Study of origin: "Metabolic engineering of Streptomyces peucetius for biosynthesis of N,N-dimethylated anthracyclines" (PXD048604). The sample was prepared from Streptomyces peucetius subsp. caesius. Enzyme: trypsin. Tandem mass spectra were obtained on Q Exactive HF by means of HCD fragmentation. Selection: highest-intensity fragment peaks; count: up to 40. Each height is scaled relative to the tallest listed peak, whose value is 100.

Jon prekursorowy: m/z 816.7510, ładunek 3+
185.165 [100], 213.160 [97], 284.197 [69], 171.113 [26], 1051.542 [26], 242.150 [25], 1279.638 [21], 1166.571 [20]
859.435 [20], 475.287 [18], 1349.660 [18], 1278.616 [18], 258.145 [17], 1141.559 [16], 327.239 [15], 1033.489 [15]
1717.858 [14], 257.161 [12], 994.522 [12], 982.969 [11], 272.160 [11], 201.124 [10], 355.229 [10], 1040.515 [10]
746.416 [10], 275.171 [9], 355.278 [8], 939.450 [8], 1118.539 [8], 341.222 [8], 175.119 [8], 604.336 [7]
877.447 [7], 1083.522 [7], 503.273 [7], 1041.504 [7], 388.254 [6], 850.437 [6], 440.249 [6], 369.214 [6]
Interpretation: IVAVTSC(+57.02)PTGIAHTYMAAESLQK (0.99)
Modifications: carbamidomethylation on C7
Formula: C106H174N28O34S2
Precursor error: +5.0 ppm
Intensity explained: 78%
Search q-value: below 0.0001
Peak identities: 275.17 is y2, 388.25 is y3, 475.29 is y4, 604.34 is y5, 877.45 is y8, 1040.52 is y9, 1141.56 is y10, 1278.62 is y11, 1349.66 is y12, 1717.86 is y16, 859.44 is y16(2+), 939.45 is y17(2+), 982.97 is y18(2+), 1033.49 is y19(2+), 1118.54 is y21(2+), 213.16 is b2, 284.20 is b3, 257.16 is y2-18, 258.15 is y2-17, 850.44 is y16-18(2+), 185.17 is a2, 171.11 is int. VA, 201.12 is int. VT, 242.15 is int. LQ, 272.16 is int. AVT, 369.21 is int. PTGI, 440.25 is int. PTGIA